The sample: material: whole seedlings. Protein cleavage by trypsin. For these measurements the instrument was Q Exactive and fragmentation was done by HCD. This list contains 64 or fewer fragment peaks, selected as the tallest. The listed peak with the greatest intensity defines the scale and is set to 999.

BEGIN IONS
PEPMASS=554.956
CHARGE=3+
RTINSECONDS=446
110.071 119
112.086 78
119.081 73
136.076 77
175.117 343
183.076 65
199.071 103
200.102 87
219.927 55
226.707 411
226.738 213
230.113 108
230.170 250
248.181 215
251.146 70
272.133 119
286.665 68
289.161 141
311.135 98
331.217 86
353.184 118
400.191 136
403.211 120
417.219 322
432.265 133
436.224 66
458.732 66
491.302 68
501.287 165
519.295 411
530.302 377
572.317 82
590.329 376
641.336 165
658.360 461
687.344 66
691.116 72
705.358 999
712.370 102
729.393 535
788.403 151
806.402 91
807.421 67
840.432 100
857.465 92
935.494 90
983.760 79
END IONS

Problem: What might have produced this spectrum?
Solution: [+229.1629]-TTSADTQAQLQNR (0.99)

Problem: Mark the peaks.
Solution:
112.086  R-NH3 immonium
175.117  y1
200.102  int QA
230.113  int TQ
230.170  whole tag
272.133  y2-NH3
289.161  y2
331.217  b1
400.191  y3-NH3
417.219  y3
432.265  b2
491.302  a3
501.287  b3-H2O
519.295  b3
530.302  y4
572.317  b4-H2O
590.329  b4
641.336  y5-NH3
658.360  y5
687.344  b5-H2O
705.358  b5
712.370  y6-NH3
729.393  y6
788.403  b6-H2O
806.402  b6
840.432  y7-NH3
857.465  y7

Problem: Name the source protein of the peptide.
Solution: Protein MODIFIER OF SNC1 1 (MOS1, Q9SB63), residues 1273 to 1285 (other genes whose proteins hold it: 4).

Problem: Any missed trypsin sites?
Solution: None were missed.